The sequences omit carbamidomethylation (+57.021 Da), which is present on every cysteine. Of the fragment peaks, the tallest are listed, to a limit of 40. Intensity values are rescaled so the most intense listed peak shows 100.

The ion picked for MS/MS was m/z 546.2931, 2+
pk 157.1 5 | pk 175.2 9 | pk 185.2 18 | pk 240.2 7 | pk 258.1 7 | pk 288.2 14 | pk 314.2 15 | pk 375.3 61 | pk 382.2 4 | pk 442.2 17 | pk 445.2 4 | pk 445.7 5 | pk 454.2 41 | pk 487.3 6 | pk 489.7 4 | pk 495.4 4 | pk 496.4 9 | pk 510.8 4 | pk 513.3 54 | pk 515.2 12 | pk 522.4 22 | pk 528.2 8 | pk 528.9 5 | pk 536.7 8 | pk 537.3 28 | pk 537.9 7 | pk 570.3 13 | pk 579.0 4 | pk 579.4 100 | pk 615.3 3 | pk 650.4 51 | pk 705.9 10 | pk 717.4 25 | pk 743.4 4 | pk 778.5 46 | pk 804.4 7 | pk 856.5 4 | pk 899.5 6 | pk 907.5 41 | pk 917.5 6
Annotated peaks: y1 = 175.2; b2 = 185.2; y2 = 288.2; b3 = 314.2; y3 = 375.3; b4 = 442.2; y8 2+ = 454.2; b5-H2O = 495.4; b5-NH3 = 496.4; y9 2+ = 510.8; b5 = 513.3; y4 = 522.4; precursor-H2O 2+ = 537.3; b6 = 570.3; y5 = 579.4; y6 = 650.4; b7 = 717.4; y7 = 778.5; b8 = 804.4; b9-H2O = 899.5; y8 = 907.5; b9 = 917.5
Hits:
1. ALEQAGFSIR [very strong]
PTMs: none
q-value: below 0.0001
Neutral mass: 1090.572 Da

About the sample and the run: Sample species: Prymnesium parvum. The sample: strain: 12B1; material: lyophilized cell pellet; extract: tryptic peptides (urea/SDS lysate). The peptides result from digestion with trypsin. Recorded with CID fragmentation (instrument: Orbitrap Fusion). Expect fragment mass errors of up to 0.5 m/z.